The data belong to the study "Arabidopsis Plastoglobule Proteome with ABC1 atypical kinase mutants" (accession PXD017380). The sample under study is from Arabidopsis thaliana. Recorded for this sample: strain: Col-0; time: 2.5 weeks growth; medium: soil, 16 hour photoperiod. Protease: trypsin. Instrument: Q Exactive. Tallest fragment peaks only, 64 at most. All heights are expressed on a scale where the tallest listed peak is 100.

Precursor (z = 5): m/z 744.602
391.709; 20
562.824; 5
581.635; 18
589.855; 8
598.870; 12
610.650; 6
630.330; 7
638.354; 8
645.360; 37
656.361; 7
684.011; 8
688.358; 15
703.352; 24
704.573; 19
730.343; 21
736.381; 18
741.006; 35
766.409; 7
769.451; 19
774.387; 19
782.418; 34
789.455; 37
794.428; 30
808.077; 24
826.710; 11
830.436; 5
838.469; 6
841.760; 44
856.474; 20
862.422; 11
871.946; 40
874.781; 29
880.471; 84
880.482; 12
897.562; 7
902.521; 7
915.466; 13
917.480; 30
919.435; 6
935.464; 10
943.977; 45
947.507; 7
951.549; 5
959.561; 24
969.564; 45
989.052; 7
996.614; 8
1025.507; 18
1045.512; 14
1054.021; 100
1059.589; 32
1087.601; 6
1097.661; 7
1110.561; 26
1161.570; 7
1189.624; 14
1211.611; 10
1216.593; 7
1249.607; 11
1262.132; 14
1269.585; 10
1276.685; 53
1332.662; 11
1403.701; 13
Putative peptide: TVTDKPTLIKVTTTIGYGSPNKANSYSVHGAALGEK (good)
Chemical formula: C164H268N44O54
Matched intensity: 57%
Precursor neutral mass: 3717.974 Da
Order taken from the database: T1-L8, P20-N21, N24-V28, G30-K36
Labelled peaks: 391.709 = y(8)++ | 581.635 = y(17)+++ | 598.870 = b(11)++ | 610.650 = y(18)+++ | 645.360 = y(7) | 684.011 = y(20)+++ | 741.006 = parent-H2O^5 | 766.409 = y(15)++ | 774.387 = y(23)+++ | 782.418 = y(8) | 808.077 = y(24)+++ | 838.469 = b(8)-H2O | 841.760 = y(25)+++ | 856.474 = b(8) | 871.946 = y(17)++ | 874.781 = y(26)+++ | 915.466 = y(18)++ | 917.480 = y(27)+++ | 935.464 = y(19)-NH3++ | 943.977 = y(19)++ | 951.549 = b(9)-H2O | 969.564 = b(9) | 989.052 = b(19)++ | 1025.507 = y(20)++ | 1045.512 = y(21)-NH3++ | 1054.021 = y(21)++ | 1097.661 = b(10) | 1110.561 = y(22)++ | 1211.611 = y(24)++ | 1262.132 = y(25)++ | 1332.662 = y(13) | 1403.701 = y(14)